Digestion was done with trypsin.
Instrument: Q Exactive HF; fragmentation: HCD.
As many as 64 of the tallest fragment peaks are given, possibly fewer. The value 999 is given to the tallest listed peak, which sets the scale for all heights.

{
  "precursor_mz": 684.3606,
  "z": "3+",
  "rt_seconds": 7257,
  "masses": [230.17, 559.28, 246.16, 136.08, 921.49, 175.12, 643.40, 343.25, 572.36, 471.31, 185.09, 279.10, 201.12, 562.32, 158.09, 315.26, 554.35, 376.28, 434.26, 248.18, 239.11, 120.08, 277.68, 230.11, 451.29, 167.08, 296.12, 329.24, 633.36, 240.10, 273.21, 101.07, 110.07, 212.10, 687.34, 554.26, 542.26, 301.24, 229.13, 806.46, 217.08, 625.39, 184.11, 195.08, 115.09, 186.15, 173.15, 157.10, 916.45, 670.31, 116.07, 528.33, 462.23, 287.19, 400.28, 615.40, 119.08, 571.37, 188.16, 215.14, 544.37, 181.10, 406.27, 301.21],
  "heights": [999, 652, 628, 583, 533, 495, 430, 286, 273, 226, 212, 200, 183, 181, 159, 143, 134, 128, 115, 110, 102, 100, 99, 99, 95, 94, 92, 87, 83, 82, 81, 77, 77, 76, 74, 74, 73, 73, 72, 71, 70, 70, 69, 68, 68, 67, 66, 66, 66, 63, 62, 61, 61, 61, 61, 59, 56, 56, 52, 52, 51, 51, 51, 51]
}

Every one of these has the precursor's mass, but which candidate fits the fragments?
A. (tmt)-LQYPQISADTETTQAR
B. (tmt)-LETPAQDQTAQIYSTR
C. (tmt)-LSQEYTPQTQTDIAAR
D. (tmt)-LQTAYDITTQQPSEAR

D

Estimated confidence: 99%
Peak identities:
Q immonium	101.07
Y immonium	136.08
int PS-CO	157.10
y1-NH3	158.09
int PS-H2O	167.08
y1	175.12
int PS	185.09
int QT-H2O	212.10
int IT	215.14
int SE	217.08
y2-NH3	229.13
int QT	230.11
cleaved tag	230.17
y2	246.16
int YD	279.10
a1	315.26
b1	343.25
y4	462.23
b2	471.31
y5-NH3	542.26
a3	544.37
b3-H2O	554.35
y5	559.28
b3	572.36
a4	615.40
b4-H2O	625.39
b4	643.40
y6-NH3	670.31
y6	687.34
b5	806.46
y8	916.45
b6	921.49